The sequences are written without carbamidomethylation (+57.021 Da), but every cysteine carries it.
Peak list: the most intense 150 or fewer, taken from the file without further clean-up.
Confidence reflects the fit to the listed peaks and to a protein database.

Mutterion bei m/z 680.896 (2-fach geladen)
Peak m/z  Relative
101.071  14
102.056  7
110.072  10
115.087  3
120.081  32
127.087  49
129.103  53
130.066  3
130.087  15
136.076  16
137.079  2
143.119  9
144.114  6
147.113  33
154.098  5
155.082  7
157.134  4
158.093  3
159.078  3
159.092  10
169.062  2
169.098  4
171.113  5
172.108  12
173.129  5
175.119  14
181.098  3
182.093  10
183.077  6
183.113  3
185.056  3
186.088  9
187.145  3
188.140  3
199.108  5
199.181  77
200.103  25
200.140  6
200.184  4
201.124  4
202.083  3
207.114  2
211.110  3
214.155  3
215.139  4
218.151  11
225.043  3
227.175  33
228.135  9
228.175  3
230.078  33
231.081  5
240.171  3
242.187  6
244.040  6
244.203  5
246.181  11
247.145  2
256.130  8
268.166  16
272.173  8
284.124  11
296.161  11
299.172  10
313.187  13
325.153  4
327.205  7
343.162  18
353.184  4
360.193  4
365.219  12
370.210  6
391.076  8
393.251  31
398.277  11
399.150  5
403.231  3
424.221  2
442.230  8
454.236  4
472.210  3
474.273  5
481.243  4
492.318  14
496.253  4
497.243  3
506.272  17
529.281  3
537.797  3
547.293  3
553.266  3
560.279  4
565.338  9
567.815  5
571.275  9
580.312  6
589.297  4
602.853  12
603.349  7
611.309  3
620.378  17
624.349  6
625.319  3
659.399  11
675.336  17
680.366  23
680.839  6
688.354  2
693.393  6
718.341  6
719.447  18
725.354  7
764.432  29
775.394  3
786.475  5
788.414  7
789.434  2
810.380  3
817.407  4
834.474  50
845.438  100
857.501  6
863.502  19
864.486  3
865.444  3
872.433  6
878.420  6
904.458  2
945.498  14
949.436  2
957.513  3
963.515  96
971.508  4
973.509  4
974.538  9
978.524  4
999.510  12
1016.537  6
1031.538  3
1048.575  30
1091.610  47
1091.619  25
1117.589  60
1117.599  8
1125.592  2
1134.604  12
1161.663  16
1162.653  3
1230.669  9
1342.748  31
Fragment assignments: 101.071 imm(Q), 102.056 imm(E), 120.081 imm(F), 129.103 y1-H2O, 130.087 y1-NH3, 147.113 y1, 199.181 a2, 200.184 a2 13C, 227.175 b2, 246.181 y2, 327.205 int VQV, 343.162 int DVQ, 393.251 y3, 398.277 b3, 442.230 int DVQV, 474.273 int VQVF, 492.318 y4, 567.815 y9++, 620.378 y5, 624.349 y10++, 625.319 b5-NH3, 719.447 y6, 834.474 y7, 945.498 y8-H2O, 963.515 y8, 1117.589 y9-NH3, 1230.669 y10-NH3
Best hit: ILK(+43.01)EDVQVFVK, probability 0.90
Formula: C63H105N15O18; Monoisotopic mass: 1359.7762 Da; Intensity explained: 38%; Cleavages seen: 10 of 10; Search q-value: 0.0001; Taxon: Pseudomonas aeruginosa; Measured neutral mass: 1359.777 Da; Order not shown by the fragments: none

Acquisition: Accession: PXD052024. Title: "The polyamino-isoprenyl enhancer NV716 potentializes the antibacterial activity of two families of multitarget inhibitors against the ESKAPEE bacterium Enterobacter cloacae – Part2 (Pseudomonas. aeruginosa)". Biological source: Pseudomonas aeruginosa BWHPSA046. The sample: strain: PAO1; material: total cell lysate; extract: streptavidin enrichment of desthiobiotin-clicked proteins. Proteins were digested with trypsin. The instrument was Q Exactive Plus. Fragment peaks have been charge-reduced to 1+ wherever their charge could be determined.